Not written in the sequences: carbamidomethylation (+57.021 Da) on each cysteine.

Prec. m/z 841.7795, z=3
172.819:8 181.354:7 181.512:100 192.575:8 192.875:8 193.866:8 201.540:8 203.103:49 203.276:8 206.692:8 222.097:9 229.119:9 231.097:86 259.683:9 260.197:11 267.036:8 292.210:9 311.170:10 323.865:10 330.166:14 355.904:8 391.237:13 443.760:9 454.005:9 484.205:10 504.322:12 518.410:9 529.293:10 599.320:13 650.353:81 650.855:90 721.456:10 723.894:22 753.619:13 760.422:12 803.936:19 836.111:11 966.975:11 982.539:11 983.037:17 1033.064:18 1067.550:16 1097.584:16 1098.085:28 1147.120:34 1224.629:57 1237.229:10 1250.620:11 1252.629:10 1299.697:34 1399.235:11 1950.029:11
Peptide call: TEVETMLLHGLPQEELQALMLK 90%
Chemical formula: C111H187N27O35S2; Monoisotopic mass: 2522.3124 Da; Precursor mass error: +1.7 ppm; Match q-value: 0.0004; Observed mass: 2522.317 Da; Order taken from the database: T1-E2, M6-L8, H9-L11, P12-A18, L21-K22
Annotated peaks: y2 at 260.197, y3 at 391.237, y4 at 504.322, y11 at 1299.697, y11++ at 650.353, y14++ at 803.936, y17++ at 982.539, y18++ at 1033.064, y19++ at 1097.584, y20++ at 1147.120, b2 at 231.097, b3 at 330.166, b11 at 1224.629, a2 at 203.103, EV internal at 229.119, PQEE internal at 484.205, y11++ iso1 at 650.855, y17++ iso1 at 983.037, y19++ iso1 at 1098.085

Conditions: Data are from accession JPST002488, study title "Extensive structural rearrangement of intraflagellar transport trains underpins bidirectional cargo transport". Species sampled: Chlamydomonas reinhardtii. The study determines the structure of retrograde intraflagellar transport trains in Chlamydomonas cilia using cryo-electron tomography and in situ cross-linking mass spectrometry. Cilia from a temperature-sensitive dynein-2 mutant, shifted to the restrictive temperature to enrich retrograde trains, were cross-linked with DSSO during deciliation. Size-exclusion fractions of the digest were analysed by LC-MS in two independent preparations. Digest: trypsin. Analysis was carried out on Orbitrap Eclipse.